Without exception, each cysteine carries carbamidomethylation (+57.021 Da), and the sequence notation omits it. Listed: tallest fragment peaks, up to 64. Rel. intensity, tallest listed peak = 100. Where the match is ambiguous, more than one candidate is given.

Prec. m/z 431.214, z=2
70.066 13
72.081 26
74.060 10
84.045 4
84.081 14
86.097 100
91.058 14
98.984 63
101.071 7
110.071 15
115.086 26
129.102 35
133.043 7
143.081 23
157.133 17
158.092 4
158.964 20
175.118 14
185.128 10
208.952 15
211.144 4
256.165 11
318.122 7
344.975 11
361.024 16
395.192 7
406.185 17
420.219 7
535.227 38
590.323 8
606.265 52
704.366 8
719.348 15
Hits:
1. AALAEACR: 99%
Chemical formula: C34H60N12O12S
Monoisotopic mass: 860.4174 Da
Bond coverage: 5 of 7
Protein match: Tripeptidyl-peptidase 2 (TPP2, A5PK39)
Position in protein: 144-151
Labelled peaks: 175.118 y_1 +R, 406.185 y_3 +AC, 535.227 y_4 +E, 606.265 y_5 +A, 719.348 y_6 +L, 143.081 b_2 +AA, 256.165 b_3 +L, 158.092 y_1-NH3, 318.122 y_2-NH3, 115.086 a_2, 157.133 int AL-CO, 185.128 int AL, 84.045 immonium E-H2O, 86.097 immonium L/I, 133.043 immonium C(cam)

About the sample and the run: The origin of the sample is Bos taurus. The digest was prepared with trypsin. Analysis was carried out on Q Exactive.